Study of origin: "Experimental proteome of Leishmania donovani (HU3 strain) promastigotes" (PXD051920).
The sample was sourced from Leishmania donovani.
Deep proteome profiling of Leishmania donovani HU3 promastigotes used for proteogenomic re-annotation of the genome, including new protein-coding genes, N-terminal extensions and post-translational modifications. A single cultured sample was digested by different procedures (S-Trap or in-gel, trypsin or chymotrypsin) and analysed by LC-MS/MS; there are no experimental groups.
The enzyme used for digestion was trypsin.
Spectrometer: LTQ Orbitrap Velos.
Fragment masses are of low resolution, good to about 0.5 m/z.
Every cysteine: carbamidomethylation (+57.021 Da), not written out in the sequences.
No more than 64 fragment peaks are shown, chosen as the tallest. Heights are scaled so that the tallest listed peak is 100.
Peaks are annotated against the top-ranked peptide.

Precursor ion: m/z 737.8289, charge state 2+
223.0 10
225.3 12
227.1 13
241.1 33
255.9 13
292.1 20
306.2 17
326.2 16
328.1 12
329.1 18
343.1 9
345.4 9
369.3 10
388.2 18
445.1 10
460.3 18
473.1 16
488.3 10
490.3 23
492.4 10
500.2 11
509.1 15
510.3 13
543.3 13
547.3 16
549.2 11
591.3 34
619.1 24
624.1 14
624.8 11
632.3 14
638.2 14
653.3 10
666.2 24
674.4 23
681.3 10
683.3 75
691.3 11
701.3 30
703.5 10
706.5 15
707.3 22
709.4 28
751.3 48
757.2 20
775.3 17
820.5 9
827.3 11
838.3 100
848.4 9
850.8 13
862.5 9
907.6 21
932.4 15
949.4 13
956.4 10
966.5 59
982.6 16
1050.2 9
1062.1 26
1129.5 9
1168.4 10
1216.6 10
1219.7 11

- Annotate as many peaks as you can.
  838.3: y(7)
966.5: y(8)
751.3: y(6)
591.3: y(5)
241.1: b(2)-H2O
619.1: b(5)-H2O
490.3: y(4)
707.3: b(6)-NH3
509.1: b(4)
949.4: y(8)-NH3
328.1: b(3)-H2O
1216.6: y(10)
1129.5: y(9)

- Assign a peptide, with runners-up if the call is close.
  {"EESYQSCTLTEK": "99%"}